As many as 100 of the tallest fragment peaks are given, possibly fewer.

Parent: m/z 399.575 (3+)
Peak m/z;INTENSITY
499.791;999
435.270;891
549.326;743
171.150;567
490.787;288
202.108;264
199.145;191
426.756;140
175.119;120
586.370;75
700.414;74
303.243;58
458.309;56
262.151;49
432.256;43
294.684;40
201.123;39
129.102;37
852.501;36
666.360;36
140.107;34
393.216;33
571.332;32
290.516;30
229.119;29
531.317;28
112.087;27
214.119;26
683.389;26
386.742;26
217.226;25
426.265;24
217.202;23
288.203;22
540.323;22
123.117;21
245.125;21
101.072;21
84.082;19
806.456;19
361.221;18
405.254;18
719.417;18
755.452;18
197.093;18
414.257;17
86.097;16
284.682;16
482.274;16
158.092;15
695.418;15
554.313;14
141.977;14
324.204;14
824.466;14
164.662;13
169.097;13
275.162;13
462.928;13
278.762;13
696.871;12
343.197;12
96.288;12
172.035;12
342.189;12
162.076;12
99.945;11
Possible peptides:
1. VVEPK(+56.03)RAVSR, 0.90
Calculated mass: 1195.7037 Da; Share of listed intensity explained: 78%; Bond coverage: 9 of 9; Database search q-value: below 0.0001; Precursor neutral mass: 1195.703 Da
What each peak is:
112.09  immonium R-NH3
158.09  y1-NH3
171.15  a2
175.12  y1
199.15  b2
201.12  VE-CO internal
229.12  VE internal
245.13  y2-NH3
262.15  y2
290.52  y7 3+
294.68  y5 2+
361.22  y3
386.74  y6 2+
426.27  y7-H2O 2+
426.76  y7-NH3 2+
432.26  y4
435.27  y7 2+
490.79  y8-H2O 2+
499.79  y8 2+
540.32  y9-H2O 2+
549.33  y9 2+
571.33  y5-NH3
695.42  PK(+56.03)RAVS internal
755.45  y6-NH3
852.50  y7-NH3

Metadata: The sample is from Homo sapiens. Experimental condition: strain: U2OS; material: cells (histone gel bands from total extract). Cleaved with trypsin. Acquired on Q Exactive HF with HCD.